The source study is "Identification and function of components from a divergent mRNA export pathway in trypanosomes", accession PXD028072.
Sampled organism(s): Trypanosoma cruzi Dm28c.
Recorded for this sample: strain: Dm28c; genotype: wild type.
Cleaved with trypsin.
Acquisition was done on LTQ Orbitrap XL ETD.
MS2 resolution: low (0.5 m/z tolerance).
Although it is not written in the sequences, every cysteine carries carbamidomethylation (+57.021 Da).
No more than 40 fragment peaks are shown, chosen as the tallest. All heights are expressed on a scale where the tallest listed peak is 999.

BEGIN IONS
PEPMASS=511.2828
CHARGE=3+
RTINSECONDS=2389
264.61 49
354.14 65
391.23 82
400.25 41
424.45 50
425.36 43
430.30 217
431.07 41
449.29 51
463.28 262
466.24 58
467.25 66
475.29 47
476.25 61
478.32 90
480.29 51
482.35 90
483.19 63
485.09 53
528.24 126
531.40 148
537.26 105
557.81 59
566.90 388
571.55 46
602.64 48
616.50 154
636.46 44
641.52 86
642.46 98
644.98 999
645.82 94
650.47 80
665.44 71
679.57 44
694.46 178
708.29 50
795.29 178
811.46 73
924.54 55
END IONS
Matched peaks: 391.23: y3, 528.24: y4, 264.61: y4++, 641.52: y5, 811.46: y7, 924.54: y8, 531.40: y9++, 566.90: y10++, 616.50: y11++, 644.98: y12++, 430.30: y12+++, 694.46: y13++, 482.35: y14+++, 400.25: b5, 571.55: b12++, 679.57: b14++
Call: SGVGVAHLGILHSER
Match confidence: confident
Modifications: none
Molecular formula: C66H110N22O20
Cleavages seen: 12 of 14
Observed mass: 1530.827 Da
Order taken from the database: G9-I10, S13-E14